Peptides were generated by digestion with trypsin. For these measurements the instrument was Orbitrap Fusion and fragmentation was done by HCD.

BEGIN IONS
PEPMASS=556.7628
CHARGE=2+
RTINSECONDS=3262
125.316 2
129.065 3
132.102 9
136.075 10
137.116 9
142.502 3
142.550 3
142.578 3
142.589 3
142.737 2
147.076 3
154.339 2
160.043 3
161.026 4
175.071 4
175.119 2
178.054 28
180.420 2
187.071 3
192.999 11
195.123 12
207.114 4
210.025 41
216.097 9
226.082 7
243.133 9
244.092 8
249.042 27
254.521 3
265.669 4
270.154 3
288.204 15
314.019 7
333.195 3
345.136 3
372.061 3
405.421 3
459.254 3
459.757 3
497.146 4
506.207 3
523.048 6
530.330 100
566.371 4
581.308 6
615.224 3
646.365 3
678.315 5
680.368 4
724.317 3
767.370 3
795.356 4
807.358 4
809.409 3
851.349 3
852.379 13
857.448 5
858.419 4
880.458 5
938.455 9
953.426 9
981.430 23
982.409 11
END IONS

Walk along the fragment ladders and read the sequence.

The precursor, m/z 556.7628 with charge state 2+, has neutral mass 1111.511 Da.

Take water plus a proton (19.018) as the start and read the y series from the C-terminus:
y1 132.102: +113.084 = L/I
y 680.368: +548.266 = an open gap
y 809.409: +129.041 = E
y 938.455: +129.046 = E
Beyond the last y ion, up to the whole peptide (MH+): 174.06 = possibly S + S

b ions read from the N-terminal end; the starting point is a proton (1.007):
b2 175.071: +174.064 = possibly S + S
b 724.317: +549.246 = an open gap
b 795.356: +71.039 = A
b 852.379: +57.023 = G
b 981.430: +129.051 = E
Remaining mass between the last b ion and MH+ - H2O: 113.08 = L/I

Between the cleavages of b 724.317 and y 680.368, by the precursor mass: 291.16 = maybe K + Y; order not shown

Partial sequence: [gap 174.064]EE[gap 291.16]AGEL. Each L may be isoleucine.

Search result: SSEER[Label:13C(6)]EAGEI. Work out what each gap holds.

174.064: SS, 174.064 by calculation
291.16: R[Label:13C(6)]E, 291.164 by calculation
The peptide's calculated mass is 1111.509 Da.

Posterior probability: 99%
Peak assignments: y1 132.102 | a2 147.076 | b2 175.071 | y2-H2O 243.133 | y6 680.368 | b6 724.317 | b7 795.356 | y7 809.409 | b8 852.379 | y8 938.455 | a9 953.426 | b9 981.430